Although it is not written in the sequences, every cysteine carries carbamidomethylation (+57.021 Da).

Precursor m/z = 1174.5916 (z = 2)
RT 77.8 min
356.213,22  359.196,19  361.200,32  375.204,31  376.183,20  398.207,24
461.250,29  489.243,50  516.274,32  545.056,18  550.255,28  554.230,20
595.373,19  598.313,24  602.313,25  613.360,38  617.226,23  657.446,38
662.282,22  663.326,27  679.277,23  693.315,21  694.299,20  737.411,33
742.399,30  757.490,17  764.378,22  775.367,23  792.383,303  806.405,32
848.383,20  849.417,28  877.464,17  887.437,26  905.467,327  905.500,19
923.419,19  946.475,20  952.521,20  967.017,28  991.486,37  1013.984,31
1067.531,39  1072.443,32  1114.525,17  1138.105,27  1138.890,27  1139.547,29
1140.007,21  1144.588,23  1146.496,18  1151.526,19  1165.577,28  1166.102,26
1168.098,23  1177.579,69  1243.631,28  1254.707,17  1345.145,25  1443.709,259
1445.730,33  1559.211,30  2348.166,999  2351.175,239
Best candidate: VGTYEELIPTADLVCNLTPDK
ID confidence: fairly confident, 90%
Mods: only the fixed ones; Formula: C103H166N24O36S; Precursor mass error: +2.9 ppm; Matched intensity: 19%; Backbone bonds with an ion: 5 of 20; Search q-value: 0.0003; Source protein: Ketol-acid reductoisomerase (NADP(+)) (ilvC, A5FFY3); Residues: 89-109; Neutral mass: 2347.169 Da
Marked peaks: b8 (905.467), b7 (792.383), b5 (550.255), y8 (946.475), y3 (359.196)

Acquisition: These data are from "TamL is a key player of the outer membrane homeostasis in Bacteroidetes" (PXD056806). This one is from Flavobacterium johnsoniae. Experimental condition: medium: CYE medium. Digestion protease: trypsin. These spectra were measured on timsTOF Pro.